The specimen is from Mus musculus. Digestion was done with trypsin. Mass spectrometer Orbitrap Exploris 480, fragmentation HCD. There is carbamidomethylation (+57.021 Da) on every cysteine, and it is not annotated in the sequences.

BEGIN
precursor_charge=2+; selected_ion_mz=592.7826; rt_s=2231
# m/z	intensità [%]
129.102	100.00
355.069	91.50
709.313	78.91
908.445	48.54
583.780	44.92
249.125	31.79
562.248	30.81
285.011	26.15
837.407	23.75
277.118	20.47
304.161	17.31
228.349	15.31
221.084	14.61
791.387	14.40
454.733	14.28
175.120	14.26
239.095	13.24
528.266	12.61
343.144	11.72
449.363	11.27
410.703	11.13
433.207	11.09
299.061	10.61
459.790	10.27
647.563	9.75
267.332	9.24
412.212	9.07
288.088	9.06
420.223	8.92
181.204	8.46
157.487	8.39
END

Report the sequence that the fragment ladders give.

The precursor is at m/z 592.7826, its charge is 2+, and its neutral mass is 1183.551 Da.

y fragments, read from the C-terminus, starting with one water and one proton (19.018):
y1 175.120: +156.102 = R
y2 304.161: +129.041 = E
y3 433.207: +129.046 = E
y4 562.248: +129.041 = E
y5 709.313: +147.065 = F
y6 837.407: +128.094 = K
y7 908.445: +71.038 = A
Gap from the last y ion to MH+: 276.11 = tentatively E + F, order unknown

That gives [gap 276.11]AKFEEER; these steps do not settle the rest.

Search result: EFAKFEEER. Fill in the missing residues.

276.11 = EF (calculated 276.111)
Its calculated mass is 1183.551 Da, and the precursor gives 1183.551.

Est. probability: 99%
Identified fragments: y(1) = 175.120, a(2) = 249.125, b(2) = 277.118, y(2) = 304.161, y(6)-NH3^2+ = 410.703, y(3) = 433.207, y(7)^2+ = 454.733, y(8)^2+ = 528.266, y(4) = 562.248, parent-H2O^2+ = 583.780, y(5) = 709.313, y(6) = 837.407, y(7) = 908.445